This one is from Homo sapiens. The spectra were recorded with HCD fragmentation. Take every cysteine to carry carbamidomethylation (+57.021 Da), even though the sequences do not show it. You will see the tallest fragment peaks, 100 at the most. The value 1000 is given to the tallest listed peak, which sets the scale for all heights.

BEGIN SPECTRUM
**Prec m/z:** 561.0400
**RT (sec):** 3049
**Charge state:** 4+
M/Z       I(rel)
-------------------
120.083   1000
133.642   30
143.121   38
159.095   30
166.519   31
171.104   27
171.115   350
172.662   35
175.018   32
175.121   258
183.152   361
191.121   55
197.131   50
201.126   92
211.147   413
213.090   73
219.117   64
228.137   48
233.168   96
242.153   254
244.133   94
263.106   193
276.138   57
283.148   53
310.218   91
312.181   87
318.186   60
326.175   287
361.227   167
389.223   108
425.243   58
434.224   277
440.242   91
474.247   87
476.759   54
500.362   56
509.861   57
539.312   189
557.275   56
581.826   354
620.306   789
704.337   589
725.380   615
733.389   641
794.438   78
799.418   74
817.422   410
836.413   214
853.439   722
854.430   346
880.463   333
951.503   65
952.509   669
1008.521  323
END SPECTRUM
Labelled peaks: 175.121 = y1 | 312.181 = y2 | 440.242 = y3 | 539.312 = y4 | 725.380 = y6 | 853.439 = y7 | 952.509 = y8 | 476.759 = y8^2 | 581.826 = y10^2 | 244.133 = b2 | 474.247 = b4 | 704.337 = b6 | 817.422 = b7 | 836.413 = y7-NH3 | 799.418 = b7-H2O | 183.152 = int(PL-CO) | 201.126 = int(VT) | 211.147 = int(PL) | 213.090 = int(DP) | 228.137 = int(VQ) | 263.106 = int(FD) | 310.218 = int(PLV) | 326.175 = int(DPL) | 425.243 = int(DPLV) | 120.083 = imm(F)
Proposed sequence: KDMVTELFDPLVQGEVQHR, probability 90%
PTMs: none; Chemical formula: C98H157N27O31S; Theoretical neutral mass: 2240.1260 Da; Precursor mass error: +2.2 ppm; Backbone bonds with an ion: 12 of 18; Protein match: EKC/KEOPS complex subunit GON7 (GON7, Q9BXV9); Protein positions: 41-59; Residues whose order the peaks leave open: K1-D2, M3-V4, T5-E6, F8-D9, P10-L11, G14-E15